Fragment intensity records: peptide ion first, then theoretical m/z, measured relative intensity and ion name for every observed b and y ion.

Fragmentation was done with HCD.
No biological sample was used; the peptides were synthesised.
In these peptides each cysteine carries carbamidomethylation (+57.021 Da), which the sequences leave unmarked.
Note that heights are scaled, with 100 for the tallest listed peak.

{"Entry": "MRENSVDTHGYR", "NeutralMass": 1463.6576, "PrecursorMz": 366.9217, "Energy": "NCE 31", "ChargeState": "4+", "ions": [[175.12,27,"y1"],[209.10,2,"b3++"],[266.12,2,"b4++"],[266.63,85,"y4++"],[283.14,1,"y7+++"],[288.15,11,"b2"],[309.64,2,"b5++"],[317.16,51,"y5++"],[338.18,7,"y2"],[374.67,58,"y6++"],[395.20,100,"y3"],[417.19,9,"b3"],[424.21,11,"y7++"],[445.21,8,"y11+++"],[467.72,4,"y8++"],[531.23,21,"b4"],[532.26,37,"y4"],[618.27,13,"b5"],[633.31,14,"y5"],[748.34,21,"y6"],[847.41,1,"y7"]]}

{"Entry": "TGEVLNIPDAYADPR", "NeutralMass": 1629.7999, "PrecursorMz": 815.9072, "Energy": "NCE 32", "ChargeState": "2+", "ions": [[159.08,7,"b2"],[175.12,6,"y1"],[272.17,74,"y2"],[288.12,32,"b3"],[387.19,18,"b4"],[452.71,2,"y8++"],[458.24,2,"y4"],[500.27,6,"b5"],[614.31,8,"b6"],[621.30,3,"y5"],[692.34,22,"y6"],[727.40,12,"b7"],[904.42,100,"y8"],[1017.50,16,"y9"],[1131.54,25,"y10"],[1244.62,16,"b12"],[1244.63,16,"y11"],[1343.70,2,"y12"],[1359.64,3,"b13"]]}

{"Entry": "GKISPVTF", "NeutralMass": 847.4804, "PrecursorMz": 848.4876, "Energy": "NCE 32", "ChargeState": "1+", "ions": [[166.09,4,"y1"],[186.12,32,"b2"],[267.13,68,"y2"],[299.21,18,"b3"],[366.20,6,"y3"],[386.24,57,"b4"],[463.26,100,"y4"],[483.29,14,"b5"],[550.29,39,"y5"],[582.36,28,"b6"],[663.37,2,"y6"],[683.41,20,"b7"],[791.47,2,"y7"]]}

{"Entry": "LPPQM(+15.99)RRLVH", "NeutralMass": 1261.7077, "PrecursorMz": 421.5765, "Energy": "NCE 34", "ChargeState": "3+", "ions": [[156.08,30,"y1"],[211.14,8,"b2"],[255.15,3,"y2"],[340.72,2,"y5++"],[368.23,3,"y3"],[414.24,1,"y6++"],[448.25,3,"b7++"],[478.27,3,"y7++"],[504.79,1,"b8++"],[524.33,2,"y4"],[526.79,100,"y8++"],[575.32,33,"y9++"],[680.43,1,"y5"]]}

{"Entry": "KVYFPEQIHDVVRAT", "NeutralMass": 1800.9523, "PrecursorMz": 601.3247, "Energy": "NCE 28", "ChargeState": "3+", "ions": [[120.07,3,"y1"],[228.17,10,"b2"],[347.20,3,"y3"],[382.70,1,"b6++"],[391.23,4,"b3"],[399.22,17,"y7++"],[446.27,3,"y4"],[446.73,1,"b7++"],[455.76,2,"y8++"],[519.79,3,"y9++"],[538.30,6,"b4"],[545.34,7,"y5"],[571.80,3,"b9++"],[584.31,2,"y10++"],[629.32,3,"b10++"],[632.84,100,"y11++"],[660.37,17,"y6"],[678.85,1,"b11++"],[706.37,34,"y12++"],[728.39,1,"b12++"],[764.40,3,"b6"],[787.90,59,"y13++"],[797.43,17,"y7"],[837.44,21,"y14++"],[892.46,4,"b7"],[910.51,5,"y8"],[1005.54,4,"b8"],[1038.57,2,"y9"],[1167.61,1,"y10"],[1264.66,6,"y11"]]}

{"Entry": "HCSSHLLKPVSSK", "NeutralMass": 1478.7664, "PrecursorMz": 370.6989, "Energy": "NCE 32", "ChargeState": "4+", "ions": [[147.11,45,"y1"],[234.14,38,"y2"],[259.15,45,"y5++"],[298.10,27,"b2"],[305.11,100,"b5++"],[321.18,97,"y3"],[354.18,18,"b9+++"],[361.66,59,"b6++"],[385.13,10,"b3"],[418.20,22,"b7++"],[420.25,28,"y4"],[436.28,10,"y8++"],[472.16,36,"b4"],[482.25,17,"b8++"],[517.30,66,"y5"],[609.22,55,"b5"],[645.39,16,"y6"],[722.30,18,"b6"],[835.39,15,"b7"]]}

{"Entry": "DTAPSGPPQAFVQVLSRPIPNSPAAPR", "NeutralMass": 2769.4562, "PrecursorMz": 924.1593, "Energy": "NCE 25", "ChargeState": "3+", "ions": [[217.08,17,"b2"],[272.17,2,"y2"],[288.12,16,"b3"],[385.17,9,"b4"],[405.22,4,"y8++"],[472.20,7,"b5"],[511.30,3,"y5"],[529.23,23,"b6"],[588.34,2,"y11++"],[626.28,4,"b7"],[631.85,8,"y12++"],[688.39,10,"y13++"],[737.93,7,"y14++"],[801.96,17,"y15++"],[809.43,11,"y8"],[851.49,16,"y16++"],[876.46,2,"b17++"],[960.54,18,"y18++"],[1019.56,5,"y10"],[1024.57,4,"y19++"],[1073.10,42,"y20++"],[1121.63,100,"y21++"],[1150.14,56,"y22++"],[1193.65,40,"y23++"],[1242.18,91,"y24++"],[1277.70,4,"y25++"]]}